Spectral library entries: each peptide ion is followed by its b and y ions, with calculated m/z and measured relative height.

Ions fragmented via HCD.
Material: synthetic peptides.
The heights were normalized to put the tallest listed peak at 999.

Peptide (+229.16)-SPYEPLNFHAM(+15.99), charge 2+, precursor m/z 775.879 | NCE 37
166.05 40 <y(1)>
237.09 50 <y(2)>
317.20 190 <b(1)>
374.15 100 <y(3)>
521.22 20 <y(4)>
577.32 140 <b(3)>
657.84 30 <b(9)++>
706.36 999 <b(4)>
803.41 70 <b(5)>
845.40 40 <y(7)>
916.50 240 <b(6)>
1030.54 539 <b(7)>
1177.61 270 <b(8)>

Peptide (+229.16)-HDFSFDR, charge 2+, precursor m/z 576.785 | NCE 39
175.12 999 <y(1)>
290.15 40 <y(2)>
358.68 30 <b(4)++>
367.23 190 <b(1)>
482.26 500 <b(2)>
524.25 50 <y(4)>
629.32 130 <b(3)>
671.31 519 <y(5)>
716.36 170 <b(4)>
786.34 170 <y(6)>
863.42 50 <b(5)>
978.45 190 <b(6)>

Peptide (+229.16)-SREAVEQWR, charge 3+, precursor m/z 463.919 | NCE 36
175.12 599 <y(1)>
237.16 266 <b(2)++>
301.68 166 <b(3)++>
317.20 67 <b(1)>
337.20 100 <b(4)++>
361.20 200 <y(2)>
386.73 133 <b(5)++>
451.25 633 <b(6)++>
489.26 400 <y(3)>
515.28 666 <b(7)++>
608.32 200 <b(8)++>
618.30 999 <y(4)>
717.37 333 <y(5)>
788.40 266 <y(6)>
901.49 133 <b(6)>
917.45 166 <y(7)>
1029.55 100 <b(7)>

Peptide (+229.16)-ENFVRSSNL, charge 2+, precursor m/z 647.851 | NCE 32
359.21 999 <b(1)>
438.25 999 <b(5)++>
473.26 999 <b(2)>
582.30 999 <b(8)++>
620.32 999 <b(3)>
719.39 999 <b(4)>

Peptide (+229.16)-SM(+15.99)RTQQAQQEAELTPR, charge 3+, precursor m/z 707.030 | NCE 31
486.30 999 <y(4)>
717.35 500 <b(10)++>
817.39 999 <b(12)++>
924.46 500 <b(14)++>

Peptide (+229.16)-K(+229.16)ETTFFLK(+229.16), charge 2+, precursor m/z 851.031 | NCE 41
376.28 999 <y(1)>
489.36 320 <y(2)>
533.32 70 <b(5)++>
587.43 579 <b(1)>
606.86 80 <b(6)++>
636.43 330 <y(3)>
716.47 390 <b(2)>
783.50 80 <y(4)>
817.52 90 <b(3)>
884.54 120 <y(5)>
918.57 320 <b(4)>
985.59 140 <y(6)>
1065.63 340 <b(5)>
1114.63 90 <y(7)>
1212.70 430 <b(6)>
1325.79 230 <b(7)>

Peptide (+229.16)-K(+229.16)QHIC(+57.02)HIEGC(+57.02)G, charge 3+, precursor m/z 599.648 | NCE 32
236.07 220 <y(2)>
293.09 100 <y(3)>
294.22 20 <b(1)++>
358.25 30 <b(2)++>
422.13 80 <y(4)>
426.78 140 <b(3)++>
483.32 200 <b(4)++>
535.22 20 <y(5)>
563.33 390 <b(5)++>
631.86 999 <b(6)++>
672.28 20 <y(6)>
688.41 210 <b(7)++>
752.93 200 <b(8)++>
781.44 120 <b(9)++>
852.55 30 <b(3)>
965.63 30 <b(4)>

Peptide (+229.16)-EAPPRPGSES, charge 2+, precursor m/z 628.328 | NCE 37
235.09 50 <y(2)>
359.21 709 <b(1)>
390.73 320 <b(5)++>
430.25 889 <b(2)>
476.20 559 <y(5)>
511.29 80 <b(8)++>
527.30 170 <b(3)>
575.81 460 <b(9)++>
729.35 120 <y(7)>
826.41 959 <y(8)>
897.44 999 <y(9)>

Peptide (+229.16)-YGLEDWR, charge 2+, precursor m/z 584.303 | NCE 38
175.12 130 <y(1)>
361.20 999 <y(2)>
393.23 60 <b(1)>
450.26 50 <b(2)>
476.23 20 <y(3)>
563.34 50 <b(3)>
692.38 50 <b(4)>
775.37 20 <y(6)>
807.41 280 <b(5)>

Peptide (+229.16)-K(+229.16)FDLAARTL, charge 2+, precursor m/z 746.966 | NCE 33
233.15 30 <y(2)>
389.25 40 <y(3)>
460.29 40 <y(4)>
481.81 30 <b(4)++>
517.33 50 <b(5)++>
531.32 80 <y(5)>
552.84 80 <b(6)++>
587.43 140 <b(1)>
630.90 509 <b(7)++>
644.41 999 <y(6)>
681.42 180 <b(8)++>
734.50 40 <b(2)>
759.44 40 <y(7)>
849.52 849 <b(3)>
906.50 110 <y(8)>
962.61 30 <b(4)>
1033.64 50 <b(5)>
1104.68 30 <b(6)>

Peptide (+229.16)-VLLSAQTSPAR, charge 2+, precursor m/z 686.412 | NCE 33
175.12 370 <y(1)>
329.24 999 <b(1)>
343.21 150 <y(3)>
430.24 90 <y(4)>
442.32 569 <b(2)>
531.29 60 <y(5)>
555.41 350 <b(3)>
642.44 180 <b(4)>
659.35 80 <y(6)>
713.48 150 <b(5)>
730.38 120 <y(7)>
817.42 340 <y(8)>
841.53 140 <b(6)>
930.50 300 <y(9)>
942.58 90 <b(7)>
1029.61 140 <b(8)>
1043.58 559 <y(10)>
1197.70 70 <b(10)>

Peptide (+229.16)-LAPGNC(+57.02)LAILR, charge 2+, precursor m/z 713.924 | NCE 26
175.12 340 <y(1)>
288.20 40 <y(2)>
343.25 699 <b(1)>
414.29 999 <b(2)>
542.80 60 <y(10)++>
682.41 290 <b(5)>
955.52 80 <b(7)>
1013.56 969 <y(9)>
1026.56 140 <b(8)>
1084.59 609 <y(10)>
1139.64 180 <b(9)>
1252.73 200 <b(10)>

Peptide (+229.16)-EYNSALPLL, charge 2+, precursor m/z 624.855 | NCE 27
245.19 50 <y(2)>
342.24 659 <y(3)>
455.32 40 <y(4)>
723.35 30 <b(4)>
794.39 320 <b(5)>
907.47 999 <b(6)>
1117.61 10 <b(8)>

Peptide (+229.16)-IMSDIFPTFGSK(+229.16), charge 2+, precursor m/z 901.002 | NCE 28
343.25 428 <b(1)>
376.28 143 <y(1)>
474.29 214 <b(2)>
520.33 214 <y(3)>
561.33 71 <b(3)>
667.40 71 <y(4)>
676.35 785 <b(4)>
789.44 500 <b(5)>
865.50 999 <y(6)>
936.51 714 <b(6)>
1012.57 357 <y(7)>
1125.65 285 <y(8)>
1327.71 71 <y(10)>
1458.75 143 <y(11)>